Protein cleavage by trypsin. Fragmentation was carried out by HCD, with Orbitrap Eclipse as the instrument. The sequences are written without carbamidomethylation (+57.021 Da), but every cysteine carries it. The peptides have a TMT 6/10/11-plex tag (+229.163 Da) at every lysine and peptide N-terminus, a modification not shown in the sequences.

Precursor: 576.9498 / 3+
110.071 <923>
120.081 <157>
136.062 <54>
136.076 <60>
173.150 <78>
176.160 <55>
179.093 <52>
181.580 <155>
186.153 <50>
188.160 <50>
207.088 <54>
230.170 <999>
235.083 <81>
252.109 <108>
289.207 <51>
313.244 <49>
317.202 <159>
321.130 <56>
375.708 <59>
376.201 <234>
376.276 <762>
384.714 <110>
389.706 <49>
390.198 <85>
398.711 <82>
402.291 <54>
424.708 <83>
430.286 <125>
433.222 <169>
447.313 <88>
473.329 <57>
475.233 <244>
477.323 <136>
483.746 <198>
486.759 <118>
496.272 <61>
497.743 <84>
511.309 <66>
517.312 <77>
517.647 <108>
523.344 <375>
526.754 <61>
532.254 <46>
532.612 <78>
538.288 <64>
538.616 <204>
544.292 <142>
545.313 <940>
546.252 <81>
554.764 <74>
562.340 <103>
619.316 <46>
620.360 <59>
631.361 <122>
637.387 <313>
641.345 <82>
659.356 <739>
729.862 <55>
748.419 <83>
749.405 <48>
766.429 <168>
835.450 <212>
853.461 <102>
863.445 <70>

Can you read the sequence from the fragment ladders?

The neutral mass is 1727.828 Da for the 3+ precursor at m/z 576.9498.

For the y series, read from the C-terminus and start from water plus a proton (19.018):
y1 376.276: +357.258 = K(+229.16)
y2 523.344: +147.068 = F
y3 637.387: +114.043 = N
y4 766.429: +129.042 = E
Spacing between the final y ion and MH+: 962.41 = a stretch of undetermined residues

The b ions, taken from the N-terminus, build up from a proton (1.007):
b1 317.202: +316.195 = S with the terminal +229.16
b2 430.286: +113.084 = L/I
b3 545.313: +115.027 = D
b4 659.356: +114.043 = N

b 659.356 plus y 766.429 differs from the neutral mass plus two protons by 304.06 = a stretch of undetermined residues

These singly charged ions give only part of the sequence: SLDN{304.06}ENFK. Leu and Ile weigh the same, so both are written L.

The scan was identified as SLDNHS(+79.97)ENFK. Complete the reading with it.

HS(+79.97) weighs 304.057, for the gap of 304.06.
Calculated mass 1727.829 Da; observed 1727.828 Da.

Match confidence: very high, 99%
Fragment annotation: 110.071 -> immonium H | 120.081 -> immonium F | 230.170 -> cleaved tag | 252.109 -> internal-NH | 289.207 -> a1 | 317.202 -> b1 | 376.276 -> y1 | 389.706 -> b5-18(2+) | 390.198 -> b5-17(2+) | 398.711 -> b5(2+) | 402.291 -> a2 | 430.286 -> b2 | 433.222 -> b6-98(2+) | 486.759 -> y6-98(2+) | 497.743 -> b7-98(2+) | 523.344 -> y2 | 544.292 -> precursor-98(3+) | 545.313 -> b3 | 554.764 -> b8-98(2+) | 620.360 -> y3-17 | 631.361 -> a4 | 637.387 -> y3 | 641.345 -> b4-18 | 659.356 -> b4 | 748.419 -> y4-18 | 749.405 -> y4-17 | 766.429 -> y4 | 835.450 -> y5-98